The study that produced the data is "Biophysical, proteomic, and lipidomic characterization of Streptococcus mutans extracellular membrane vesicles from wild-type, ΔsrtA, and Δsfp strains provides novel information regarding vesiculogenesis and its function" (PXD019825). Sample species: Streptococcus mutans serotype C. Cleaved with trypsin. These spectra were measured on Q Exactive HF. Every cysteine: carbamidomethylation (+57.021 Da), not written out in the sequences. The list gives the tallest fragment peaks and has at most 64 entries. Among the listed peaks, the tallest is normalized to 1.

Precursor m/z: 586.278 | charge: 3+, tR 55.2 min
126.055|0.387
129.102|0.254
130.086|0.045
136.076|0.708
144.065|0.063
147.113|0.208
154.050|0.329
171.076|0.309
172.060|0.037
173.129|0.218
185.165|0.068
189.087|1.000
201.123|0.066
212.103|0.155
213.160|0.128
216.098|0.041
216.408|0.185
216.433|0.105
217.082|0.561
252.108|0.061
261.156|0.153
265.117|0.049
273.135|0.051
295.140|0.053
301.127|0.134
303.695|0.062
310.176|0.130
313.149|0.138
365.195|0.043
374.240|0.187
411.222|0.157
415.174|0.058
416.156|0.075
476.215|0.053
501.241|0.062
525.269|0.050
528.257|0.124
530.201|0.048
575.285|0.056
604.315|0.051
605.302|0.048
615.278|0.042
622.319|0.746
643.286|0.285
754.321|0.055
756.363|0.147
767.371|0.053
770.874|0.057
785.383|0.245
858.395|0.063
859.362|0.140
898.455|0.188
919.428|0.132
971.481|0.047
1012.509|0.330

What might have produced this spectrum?
SELDYHNIYPNTYK
Estimated confidence: 0.99

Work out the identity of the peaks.
129.102 -> y1-H2O; 130.086 -> y1-NH3; 136.076 -> imm(Y); 147.113 -> y1; 189.087 -> a2; 212.103 -> int PN; 216.098 -> int NT; 217.082 -> b2; 252.108 -> int HN; 265.117 -> int TY; 273.135 -> int YH-CO; 295.140 -> int PNT-H2O; 301.127 -> int YH; 310.176 -> y2; 313.149 -> int PNT; 365.195 -> int HNI; 411.222 -> y3; 415.174 -> int YHN; 416.156 -> int DYH; 476.215 -> int YPNT; 525.269 -> y4; 528.257 -> int YHNI; 530.201 -> int DYHN; 575.285 -> y9++; 604.315 -> y5-H2O; 622.319 -> y5; 767.371 -> y6-H2O; 770.874 -> y12++; 785.383 -> y6; 859.362 -> b7; 1012.509 -> y8

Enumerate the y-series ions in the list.
y1, y2, y3, y4, y5, y6, y8, y9 and y12.

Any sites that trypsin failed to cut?
No site was missed.

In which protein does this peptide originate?
Sucrose-6-phosphate hydrolase (scrB, P13522), residues 246 to 259.